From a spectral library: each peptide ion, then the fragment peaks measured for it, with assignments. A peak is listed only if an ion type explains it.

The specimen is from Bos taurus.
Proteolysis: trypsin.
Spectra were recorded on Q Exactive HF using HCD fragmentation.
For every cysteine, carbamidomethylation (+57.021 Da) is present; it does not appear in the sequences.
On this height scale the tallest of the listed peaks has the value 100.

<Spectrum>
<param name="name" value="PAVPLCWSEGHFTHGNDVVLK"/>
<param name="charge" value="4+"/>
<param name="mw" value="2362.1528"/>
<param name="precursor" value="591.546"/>
<peak_mz>110.0713 120.0810 129.1024 130.0863 133.0433 141.1028 147.1130 159.0918 169.0972 260.1975 268.1659 365.2200 478.3029 662.3427 699.3358 744.4252 770.3821 863.4251 881.4865 982.5326</peak_mz>
<intensity>32 44 23 16 17 23 55 55 100 39 37 16 13 10 14 13 26 17 9 10</intensity>
<ion>"imm(H)" "imm(F)" "y1-H2O" "y1-NH3" "imm(C(cam))" "a2" "y1" "imm(W)" "b2" "y2" "b3" "b4" "b5" "y12²⁺" "y18³⁺" "y7" "y14²⁺" "y15²⁺" "y8" "y9"</ion>
</Spectrum>
How sure: almost certain

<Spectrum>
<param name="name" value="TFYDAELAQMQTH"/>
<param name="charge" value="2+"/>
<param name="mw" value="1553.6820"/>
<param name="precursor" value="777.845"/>
<peak_mz>110.0714 120.0808 136.0760 156.0768 221.1284 239.1149 249.1238 257.1250 316.1122 350.1345 367.1674 368.1544 385.1843 426.1668 516.2225 527.2126 626.2731 627.2570 644.2805 715.3160 828.4025 957.4462 1028.4805 1143.5103 1306.5642</peak_mz>
<intensity>11 13 25 16 100 5 33 16 5 6 6 9 7 5 17 5 5 9 10 27 18 12 12 13 13</intensity>
<ion>"imm(H)" "imm(F)" "imm(Y)" "y1" "a2" "y2-H2O" "b2" "y2" "int(DAE)" "int(YDA)" "y3-H2O" "y3-NH3" "y3" "int(FYD)" "y4" "b4" "y5-H2O" "y5-NH3" "y5" "y6" "y7" "y8" "y9" "y10" "y11"</ion>
</Spectrum>
How sure: almost certain